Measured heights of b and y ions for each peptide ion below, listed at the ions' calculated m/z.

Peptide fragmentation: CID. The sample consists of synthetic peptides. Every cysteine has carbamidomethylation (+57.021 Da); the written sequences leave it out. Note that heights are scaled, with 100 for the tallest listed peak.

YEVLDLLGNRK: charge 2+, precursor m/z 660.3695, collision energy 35
<293.113, 67> b2
<294.185, 7> y5++
<303.214, 3> y2
<350.727, 4> y6++
<392.182, 41> b3
<408.240, 8> y7++
<417.257, 10> y3
<464.782, 16> y8++
<474.278, 93> y4
<505.266, 12> b4
<514.317, 99> y9++
<578.838, 15> y10++
<587.317, 62> b10++
<587.362, 62> y5
<620.293, 38> b5
<700.446, 100> y6
<733.377, 20> b6
<815.473, 86> y7
<846.461, 11> b7
<903.482, 2> b8
<928.557, 55> y8
<1017.525, 1> b9
<1027.626, 33> y9
<1156.668, 1> y10
<1173.626, 9> b10

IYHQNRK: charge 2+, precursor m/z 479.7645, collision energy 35
<147.113, 1> y1
<273.161, 1> y4++
<303.214, 2> y2
<328.661, 1> b5++
<341.691, 100> y5++
<406.712, 9> b6++
<414.214, 21> b3
<417.257, 14> y3
<423.222, 41> y6++
<542.272, 3> b4
<545.315, 29> y4
<656.315, 1> b5
<682.374, 32> y5
<812.416, 4> b6
<845.438, 2> y6

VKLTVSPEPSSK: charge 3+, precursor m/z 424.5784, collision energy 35
<147.113, 1> y1
<171.131, 1> b3++
<209.618, 5> y4++
<221.655, 1> b4++
<228.171, 3> b2
<271.189, 3> b5++
<274.140, 1> y5++
<314.705, 16> b6++
<321.177, 1> y3
<322.666, 100> y6++
<341.255, 1> b3
<363.231, 2> b7++
<366.182, 45> y7++
<415.716, 3> y8++
<418.230, 33> y4
<427.753, 1> b8++
<442.302, 2> b4
<466.240, 1> y9++
<476.279, 1> b9++
<522.782, 5> y10++
<541.371, 20> b5
<547.272, 3> y5
<563.311, 1> b11++
<586.830, 3> y11++
<628.403, 35> b6
<644.325, 45> y6
<725.456, 1> b7
<731.357, 4> y7
<830.425, 1> y8
<854.498, 2> b8

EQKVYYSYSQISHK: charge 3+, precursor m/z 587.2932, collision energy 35
<186.106, 1> y3++
<242.648, 2> y4++
<243.140, 3> b4++
<258.108, 3> b2
<284.172, 11> y2
<306.677, 3> y5++
<350.193, 30> y6++
<371.204, 42> y3
<386.203, 5> b3
<406.203, 1> b6++
<431.725, 45> y7++
<475.241, 38> y8++
<484.288, 46> y4
<485.272, 17> b4
<531.251, 8> b8++
<556.772, 49> y9++
<574.767, 4> b9++
<612.346, 35> y5
<638.304, 81> y10++
<638.796, 81> b10++
<648.335, 5> b5
<687.838, 62> y11++
<695.338, 5> b11++
<699.378, 100> y6
<738.854, 2> b12++
<751.886, 39> y12++
<807.383, 33> b13++
<811.398, 3> b6
<815.915, 7> y13++
<862.442, 86> y7
<898.430, 5> b7
<949.474, 24> y8
<1061.494, 2> b8
<1112.537, 4> y9
<1148.526, 1> b9
<1276.584, 1> b10
<1389.668, 1> b11
<1476.701, 1> b12

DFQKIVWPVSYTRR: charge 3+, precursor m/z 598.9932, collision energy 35
<175.119, 3> y1
<216.638, 1> y3++
<260.132, 1> b4++
<263.103, 7> b2
<298.169, 1> y4++
<316.674, 1> b5++
<331.220, 1> y2
<341.685, 2> y5++
<366.208, 1> b6++
<391.161, 7> b3
<391.219, 7> y6++
<432.268, 3> y3
<439.746, 24> y7++
<459.248, 2> b7++
<519.256, 4> b4
<532.785, 28> y8++
<557.308, 1> b9++
<582.320, 58> y9++
<595.331, 1> y4
<632.340, 12> b5
<638.862, 100> y10++
<682.356, 10> b11++
<682.363, 10> y5
<702.909, 85> y11++
<731.409, 8> b6
<766.938, 53> y12++
<781.432, 2> y6
<810.930, 4> b13++
<840.473, 1> y13++
<878.484, 4> y7
<917.488, 4> b7
<1014.541, 1> b8
<1064.564, 1> y8
<1113.609, 1> b9
<1163.632, 1> y9
<1200.641, 1> b10
<1276.716, 1> y10
<1363.704, 1> b11
<1464.752, 1> b12

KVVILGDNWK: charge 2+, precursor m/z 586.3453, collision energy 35
<228.171, 7> b2
<277.207, 1> b5++
<310.145, 6> y5++
<327.239, 11> b3
<333.192, 4> y2
<363.231, 1> b7++
<366.687, 1> y6++
<420.253, 1> b8++
<423.229, 6> y7++
<440.323, 20> b4
<447.235, 23> y3
<513.293, 1> b9++
<553.407, 37> b5
<562.262, 7> y4
<610.429, 3> b6
<619.283, 79> y5
<725.456, 20> b7
<732.367, 64> y6
<839.499, 5> b8
<845.452, 59> y7
<944.520, 100> y8
<1025.578, 9> b9
<1043.588, 59> y9

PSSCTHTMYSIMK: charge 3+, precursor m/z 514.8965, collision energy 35
<147.113, 1> y1
<185.092, 7> b2
<196.122, 1> y3++
<272.124, 2> b3
<278.153, 5> y2
<335.634, 12> b6++
<386.158, 11> b7++
<391.237, 3> y3
<432.155, 5> b4
<437.214, 6> y7++
<451.678, 4> b8++
<478.269, 8> y4
<505.744, 61> y8++
<533.202, 5> b5
<533.210, 5> b9++
<556.267, 6> y9++
<576.726, 11> b10++
<633.268, 8> b11++
<636.283, 8> y10++
<641.333, 15> y5
<670.261, 28> b6
<679.799, 60> y11++
<698.788, 3> b12++
<723.315, 100> y12++
<771.309, 2> b7
<772.373, 13> y6
<873.421, 19> y7
<902.349, 1> b8
<1010.480, 1> y8
<1065.413, 1> b9
<1111.527, 2> y9
<1152.445, 1> b10
<1265.529, 1> b11
<1271.558, 1> y10

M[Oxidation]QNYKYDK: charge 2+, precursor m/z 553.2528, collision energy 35
<262.140, 26> y2
<276.101, 31> b2
<341.155, 8> b5++
<390.144, 29> b3
<425.203, 89> y3
<480.200, 28> b7++
<681.302, 17> b5
<716.361, 39> y5
<830.404, 100> y6
<844.366, 27> b6
<958.463, 5> y7
<959.393, 85> b7

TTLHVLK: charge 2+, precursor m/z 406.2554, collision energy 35
<147.113, 9> y1
<203.103, 25> b2
<227.126, 1> b4++
<248.666, 1> y4++
<260.197, 8> y2
<276.661, 1> b5++
<305.208, 12> y5++
<316.187, 1> b3
<333.203, 1> b6++
<355.732, 16> y6++
<359.265, 9> y3
<453.246, 6> b4
<496.324, 26> y4
<552.314, 11> b5
<609.408, 100> y5
<665.398, 27> b6
<710.456, 7> y6

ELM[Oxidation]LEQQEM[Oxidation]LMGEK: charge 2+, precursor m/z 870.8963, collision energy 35
<243.134, 1> b2
<276.155, 2> y2
<333.177, 45> y3
<390.169, 15> b3
<427.193, 1> y7++
<464.217, 30> y4
<491.223, 1> y8++
<503.253, 6> b4
<577.301, 24> y5
<619.773, 1> y10++
<632.296, 18> b5
<676.315, 7> y11++
<724.337, 36> y6
<749.833, 58> y12++
<760.355, 11> b6
<806.375, 8> y13++
<853.379, 75> y7
<888.413, 6> b7
<981.438, 58> y8
<1017.456, 9> b8
<1109.497, 100> y9
<1164.491, 8> b9
<1238.539, 54> y10
<1277.575, 15> b10
<1351.623, 39> y11
<1408.616, 34> b11
<1465.637, 3> b12
<1498.659, 2> y12
<1594.680, 10> b13